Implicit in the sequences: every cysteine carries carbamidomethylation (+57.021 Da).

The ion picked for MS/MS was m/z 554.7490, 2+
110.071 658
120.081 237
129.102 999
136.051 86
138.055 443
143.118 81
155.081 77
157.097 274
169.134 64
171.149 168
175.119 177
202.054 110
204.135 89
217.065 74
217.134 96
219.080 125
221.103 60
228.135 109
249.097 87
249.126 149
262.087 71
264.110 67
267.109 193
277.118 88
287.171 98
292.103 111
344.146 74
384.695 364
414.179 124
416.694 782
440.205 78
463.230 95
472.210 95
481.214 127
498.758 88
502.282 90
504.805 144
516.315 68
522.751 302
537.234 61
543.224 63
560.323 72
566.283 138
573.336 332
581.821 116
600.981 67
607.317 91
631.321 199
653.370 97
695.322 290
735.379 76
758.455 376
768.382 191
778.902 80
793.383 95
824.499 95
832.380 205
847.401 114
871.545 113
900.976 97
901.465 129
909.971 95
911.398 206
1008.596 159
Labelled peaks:
mz,ion
175.12,y1
566.28,y4
695.32,y5
832.38,y6
416.69,y6++
481.21,y7++
277.12,b2
414.18,b3
543.22,b4
502.28,y4-CH4SO
631.32,y5-CH4SO
768.38,y6-CH4SO
384.70,y6-CH4SO++
472.21,y7-H2O++
249.13,a2
522.75,precursor-CH4SO++
110.07,immonium H
120.08,immonium F
Assignment: FEHELMM[Oxidation]R (0.50); FEHELM[Oxidation]MR (0.50)
The site of the modification is ambiguous.

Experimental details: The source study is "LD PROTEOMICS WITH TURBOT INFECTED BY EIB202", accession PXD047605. The sample was sourced from Scophthalmus maximus. For digestion, trypsin was used. How were the spectra acquired? On Q Exactive HF, using HCD.